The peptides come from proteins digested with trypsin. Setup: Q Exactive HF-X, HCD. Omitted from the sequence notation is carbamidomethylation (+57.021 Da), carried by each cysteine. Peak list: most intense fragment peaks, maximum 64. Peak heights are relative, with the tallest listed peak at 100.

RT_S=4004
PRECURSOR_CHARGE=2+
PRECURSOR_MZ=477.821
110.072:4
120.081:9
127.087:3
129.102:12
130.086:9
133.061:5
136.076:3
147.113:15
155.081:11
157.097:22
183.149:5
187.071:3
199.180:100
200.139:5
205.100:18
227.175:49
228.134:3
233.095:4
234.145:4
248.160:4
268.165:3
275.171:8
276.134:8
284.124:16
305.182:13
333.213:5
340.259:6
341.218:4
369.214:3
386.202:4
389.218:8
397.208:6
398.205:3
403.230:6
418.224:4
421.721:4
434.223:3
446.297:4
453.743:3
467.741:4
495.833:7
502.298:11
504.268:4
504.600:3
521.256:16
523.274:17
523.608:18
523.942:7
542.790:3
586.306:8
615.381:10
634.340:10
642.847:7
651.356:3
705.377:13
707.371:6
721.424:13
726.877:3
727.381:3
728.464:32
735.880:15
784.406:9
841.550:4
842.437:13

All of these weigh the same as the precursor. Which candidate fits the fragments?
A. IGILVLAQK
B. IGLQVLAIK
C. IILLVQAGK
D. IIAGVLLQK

Answer: C
b and y ions matched: 3 for A, 2 for B, 9 for C and 5 for D.

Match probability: 0.99
Explained peaks: 199.180 -> a2; 227.175 -> b2; 728.464 -> y7; 147.113 -> y1; 129.102 -> y1-18; 502.298 -> y5; 615.381 -> y6; 130.086 -> y1-17; 275.171 -> y3; 403.230 -> y4; 340.259 -> b3; 341.218 -> internal-LVQ; 386.202 -> y4-17; 841.550 -> y8